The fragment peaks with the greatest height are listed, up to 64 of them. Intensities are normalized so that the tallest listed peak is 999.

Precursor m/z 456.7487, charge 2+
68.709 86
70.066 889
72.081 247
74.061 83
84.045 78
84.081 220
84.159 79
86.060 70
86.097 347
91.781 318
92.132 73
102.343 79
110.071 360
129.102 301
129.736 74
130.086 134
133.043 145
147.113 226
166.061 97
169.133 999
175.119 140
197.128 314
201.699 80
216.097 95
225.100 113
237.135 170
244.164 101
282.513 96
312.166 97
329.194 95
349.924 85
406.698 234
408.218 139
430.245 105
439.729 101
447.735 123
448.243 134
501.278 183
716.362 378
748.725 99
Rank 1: PVTNATPGR
Confidence in the match: almost certain, 99%
Modified residues: none | Formula: C38H65N13O13 | Matched intensity: 52% | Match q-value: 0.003 | Order taken from the database: T3-N4, P7-G8
Fragment ions:
68.709 86 ?
70.066 889 imm. P
72.081 247 imm. V
74.061 83 imm. T
84.045 78 ?
84.081 220 ?
84.159 79 ?
86.060 70 ?
86.097 347 ?
91.781 318 ?
92.132 73 ?
102.343 79 ?
110.071 360 ?
129.102 301 ?
129.736 74 ?
130.086 134 ?
133.043 145 ?
147.113 226 ?
166.061 97 ?
169.133 999 a2
175.119 140 y1
197.128 314 b2
201.699 80 ?
216.097 95 internal TN
225.100 113 ?
237.135 170 ?
244.164 101 ?
282.513 96 ?
312.166 97 y3-NH3
329.194 95 y3
349.924 85 ?
406.698 234 ?
408.218 139 y8(2+)
430.245 105 y4
439.729 101 ?
447.735 123 parent-H2O(2+)
448.243 134 parent-NH3(2+)
501.278 183 y5
716.362 378 y7
748.725 99 ?

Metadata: The sample comes from Mus musculus. Retinal proteomes of inherited retinal degeneration mouse models were compared with age- and sex-matched wild-type mice to find shared disease pathways and possible drug targets in retinitis pigmentosa. This set holds the rd10 cohort reared in darkness to postnatal day 28, then moved to cyclic light and sampled at postnatal day 38, with 6 rd10 and 6 wild-type retinas analysed by data-dependent acquisition. The sample: material: retina; genotype: Pde6b rd10 homozygous; health: retinitis pigmentosa model; time: postnatal day 38; setting: dark rearing to postnatal day 28, then cyclic light rearing for 9 days; sex: female. Digested with trypsin. Instrument: Q Exactive, HCD.